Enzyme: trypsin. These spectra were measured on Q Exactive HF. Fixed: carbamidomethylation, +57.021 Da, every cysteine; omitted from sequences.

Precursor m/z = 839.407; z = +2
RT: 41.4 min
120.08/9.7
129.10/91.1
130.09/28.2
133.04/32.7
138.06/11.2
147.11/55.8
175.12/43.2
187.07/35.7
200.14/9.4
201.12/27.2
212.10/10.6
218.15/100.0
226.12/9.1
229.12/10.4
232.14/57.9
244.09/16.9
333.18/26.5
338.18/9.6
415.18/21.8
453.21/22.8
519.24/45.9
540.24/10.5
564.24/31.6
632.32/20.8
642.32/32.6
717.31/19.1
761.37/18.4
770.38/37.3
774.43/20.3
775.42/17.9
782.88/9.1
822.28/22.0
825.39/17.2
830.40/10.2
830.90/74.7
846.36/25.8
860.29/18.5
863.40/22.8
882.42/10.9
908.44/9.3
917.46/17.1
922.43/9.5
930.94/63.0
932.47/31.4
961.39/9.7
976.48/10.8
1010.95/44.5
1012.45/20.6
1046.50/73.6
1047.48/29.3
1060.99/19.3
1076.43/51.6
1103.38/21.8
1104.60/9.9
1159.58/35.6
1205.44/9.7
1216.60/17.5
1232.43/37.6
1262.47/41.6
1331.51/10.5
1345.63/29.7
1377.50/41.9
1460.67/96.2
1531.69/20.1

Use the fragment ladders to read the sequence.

The precursor at m/z 839.407, charge 2+, has a neutral mass of 1676.799 Da.

In the y series, reading runs from the C-terminus and begins at water plus a proton (19.018):
y1 147.11: +128.09 = K
y2 218.15: +71.04 = A
y3 333.18: +115.03 = D
y ion 519.24: +186.06 = a gap that could be W, or A + D, or E + G
y ion 632.32: +113.08 = L/I
y ion 761.37: +129.05 = E
y ion 908.44: +147.07 = F
From the end of the y ladder to the whole peptide (MH+): 769.37 = a gap that this step does not resolve

b-ion ladder, read starting at the N-terminus, from a single proton (1.007):
b ion 642.32: +641.31 = a gap that this step does not resolve
b ion 770.38: +128.06 = Q
b ion 917.46: +147.08 = F
b ion 1046.50: +129.04 = E
b ion 1159.58: +113.08 = L/I
b ion 1216.60: +57.02 = G
b ion 1345.63: +129.03 = E
b ion 1460.67: +115.04 = D
b ion 1531.69: +71.02 = A
Step from the final b ion to the whole peptide (MH+ - H2O): 128.11 = K

So far the sequence reads (641.31 Da)QFELGEDAK, with masses in place of the unread parts. L stands for leucine or isoleucine, which have the same mass.

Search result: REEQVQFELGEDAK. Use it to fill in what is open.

- REEQV: calculated 641.313, observed 641.31
Whole peptide: calculated 1676.801 Da, measured 1676.799.

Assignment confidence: 99%
Ion assignments: y_1 at 147.11, y_2 at 218.15, y_3 at 333.18, y_5 at 519.24, y_6 at 632.32, y_7 at 761.37, y_8 at 908.44, b_5 at 642.32, b_6 at 770.38, b_7 at 917.46, b_8 at 1046.50, b_9 at 1159.58, b_10 at 1216.60, b_11 at 1345.63, b_12 at 1460.67, b_13 at 1531.69, y_1-H2O at 129.10, y_1-NH3 at 130.09, y_2-H2O at 200.14, y_2-NH3 at 201.12, p-H2O++ at 830.40, p-NH3++ at 830.90, imm(F) at 120.08
Likely interfering peptide: ADIDGEDDEESYYR/2 at m/z 838.83, with y_1 at 175.12, b_2 at 187.07, y_2 at 338.18, b_4 at 415.18, y_6 at 846.36, y_7 at 961.39, y_10 at 1262.47, y_11 at 1377.50